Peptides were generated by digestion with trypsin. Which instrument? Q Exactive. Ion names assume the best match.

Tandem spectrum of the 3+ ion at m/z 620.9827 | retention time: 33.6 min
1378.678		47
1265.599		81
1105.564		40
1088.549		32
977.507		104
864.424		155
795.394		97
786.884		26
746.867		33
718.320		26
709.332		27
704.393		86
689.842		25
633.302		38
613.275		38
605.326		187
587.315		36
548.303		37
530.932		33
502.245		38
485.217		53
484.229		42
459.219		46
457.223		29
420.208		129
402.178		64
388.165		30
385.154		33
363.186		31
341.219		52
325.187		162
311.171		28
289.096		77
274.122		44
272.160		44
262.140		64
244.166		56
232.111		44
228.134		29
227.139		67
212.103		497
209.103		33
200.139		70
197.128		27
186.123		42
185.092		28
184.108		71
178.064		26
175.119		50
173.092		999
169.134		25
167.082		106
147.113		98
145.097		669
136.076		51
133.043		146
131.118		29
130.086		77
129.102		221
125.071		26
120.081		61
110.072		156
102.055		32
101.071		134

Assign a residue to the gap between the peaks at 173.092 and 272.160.
It works out to 99.068, which fits valine (V) (residue mass 99.068).

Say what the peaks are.
immonium Q	101.07
y1-H2O	129.10
y1-NH3	130.09
immonium C(cam)	133.04
a2	145.10
y1	147.11
internal-VP-CO	169.13
b2	173.09
internal-PN-CO	184.11
internal-GK	186.12
internal-VP	197.13
internal-NL-CO	200.14
internal-PN	212.10
internal-NL	228.13
a3	244.17
y2	262.14
b3	272.16
internal-LC(+57.02)	274.12
internal-C(+57.02)Q	289.10
internal-VPN	311.17
internal-PNL	325.19
y3	363.19
internal-NLC(+57.02)	388.17
internal-LC(+57.02)Q	402.18
y4	420.21
internal-PNLC(+57.02)	485.22
y5	548.30
y6-H2O	587.32
y6	605.33
internal-PNLC(+57.02)Q	613.28
y11++	633.30
y12++	689.84
y7	704.39
y13++	746.87
y14-NH3++	786.88
y14++	795.39
y8	864.42
y9	977.51
y10-NH3	1088.55
y10	1105.56
y11	1265.60
y12	1378.68

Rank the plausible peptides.
1. TAVPNLC(+57.02)QLC(+57.02)VGKGTDK: 99%

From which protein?
Serotransferrin (TF, P27425), residues 181 to 197; the same sequence is also encoded elsewhere (other genes: 1).

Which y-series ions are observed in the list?
y1, y2, y3, y4, y5, y6, y7, y8, y9, y10, y11, y12, y13 and y14.